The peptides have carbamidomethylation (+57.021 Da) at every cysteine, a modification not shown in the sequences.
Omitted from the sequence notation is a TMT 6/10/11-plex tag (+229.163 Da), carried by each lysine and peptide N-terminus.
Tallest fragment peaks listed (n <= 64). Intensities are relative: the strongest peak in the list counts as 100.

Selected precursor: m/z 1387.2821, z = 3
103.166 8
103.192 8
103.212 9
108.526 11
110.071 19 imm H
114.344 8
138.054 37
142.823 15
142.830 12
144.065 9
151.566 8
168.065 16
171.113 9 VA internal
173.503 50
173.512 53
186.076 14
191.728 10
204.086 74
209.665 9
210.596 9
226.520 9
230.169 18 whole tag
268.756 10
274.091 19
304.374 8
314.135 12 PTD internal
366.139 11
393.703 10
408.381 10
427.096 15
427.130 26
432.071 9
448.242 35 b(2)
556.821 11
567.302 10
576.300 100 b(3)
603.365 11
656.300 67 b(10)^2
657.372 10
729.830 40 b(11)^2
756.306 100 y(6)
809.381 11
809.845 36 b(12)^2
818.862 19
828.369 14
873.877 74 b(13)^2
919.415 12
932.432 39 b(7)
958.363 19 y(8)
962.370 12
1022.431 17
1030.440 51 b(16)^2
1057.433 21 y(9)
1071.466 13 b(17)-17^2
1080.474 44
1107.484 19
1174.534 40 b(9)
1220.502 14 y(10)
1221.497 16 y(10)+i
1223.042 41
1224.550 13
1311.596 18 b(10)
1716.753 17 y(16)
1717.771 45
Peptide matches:
1. SMQPGSDQNHFCQPTDVAVDPGTGAIYVSDGYCNSR (90%)
Modifications: only the fixed ones; Chemical formula: C171[13C]4H264N49[15N]O62S3; Theoretical neutral mass: 4158.8309 Da; Cleavages seen: 14 of 35; Organism: Homo sapiens; Neutral mass: 4158.824 Da; Order not shown by the fragments: S1-M2, P4-D7, Q8-N9, P14-D16, V17-D20, P21-I26, S29-D30, G31-R36

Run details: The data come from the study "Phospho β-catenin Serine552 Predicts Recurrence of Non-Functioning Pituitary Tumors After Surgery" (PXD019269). Origin (species): Homo sapiens. The sample: material: pituitary tumour tissue; clinical group: non-functioning pituitary tumour; extract: TiO2 phosphopeptide enrichment; tmt channels: non-invasive/non-recurrent (126), invasive (127, 129), recurrent (130); fraction: bRPLC fraction 12. The protein sample was treated with trypsin for digestion. Which instrument and fragmentation? LTQ Orbitrap and HCD.